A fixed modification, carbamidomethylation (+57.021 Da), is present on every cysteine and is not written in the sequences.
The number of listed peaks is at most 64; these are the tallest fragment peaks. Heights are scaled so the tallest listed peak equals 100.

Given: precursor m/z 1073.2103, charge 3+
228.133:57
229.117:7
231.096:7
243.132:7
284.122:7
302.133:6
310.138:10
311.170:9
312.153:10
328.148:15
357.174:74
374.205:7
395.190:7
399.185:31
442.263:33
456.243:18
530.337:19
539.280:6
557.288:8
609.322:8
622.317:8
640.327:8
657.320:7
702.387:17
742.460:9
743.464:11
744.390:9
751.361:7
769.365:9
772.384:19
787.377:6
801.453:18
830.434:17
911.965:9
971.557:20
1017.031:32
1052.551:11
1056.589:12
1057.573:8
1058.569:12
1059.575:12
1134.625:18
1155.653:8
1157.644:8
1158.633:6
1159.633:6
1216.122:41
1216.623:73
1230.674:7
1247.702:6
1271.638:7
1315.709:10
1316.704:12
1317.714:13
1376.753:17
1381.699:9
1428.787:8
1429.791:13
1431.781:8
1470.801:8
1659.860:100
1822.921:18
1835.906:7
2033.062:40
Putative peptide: NIEVTTEPTEAPLYPADELYGIVGDNLKR [0.99]
Modifications: none
Formula: C143H225N35O49
Error: -3.1 ppm
Cleavages seen: 16 of 28
Protein match: Methylcrotonoyl-CoA carboxylase beta chain, mitochondrial (MCCC2, A0A671XJV2)
Protein positions: 300-328
Taxon: Sparus aurata
Measured neutral mass: 3216.609 Da
Order taken from the database: N1-I2, T6-E7, P8-E10, P12-L13, P15-D17, G21-I22, G24-D25, N26-R29
Peak identities:
530.34: y4
702.39: y6
801.45: y7
971.56: y9
1134.63: y10
1247.70: y11
1376.75: y12
1659.86: y15
830.43: y15²⁺
1822.92: y16
911.97: y16²⁺
2033.06: y18
1017.03: y18²⁺
1052.55: y19²⁺
1216.12: y22²⁺
1381.70: y25²⁺
228.13: b2
357.17: b3
456.24: b4
557.29: b5
787.38: b7
1230.67: y11-NH3
1271.64: y23-H2O²⁺
539.28: b5-H2O
640.33: b6-H2O
769.37: b7-H2O
229.12: int(EV)
231.10: int(TE)
243.13: int(IE)
284.12: int(PAD)
302.13: int(TEA)
310.14: int(TEP-H2O)
328.15: int(TEP)
374.21: int(PLY)
399.19: int(PTEA)
609.32: int(PTEAPL)
657.32: int(PLYPAD)
1216.62: y22²⁺+i

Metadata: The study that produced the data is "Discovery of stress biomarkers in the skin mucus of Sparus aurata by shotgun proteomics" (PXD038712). Organism of origin: Sparus aurata. Sample conditions: material: skin mucus; treatment: hypoxia. The protease used was trypsin. Spectra were acquired on Q Exactive.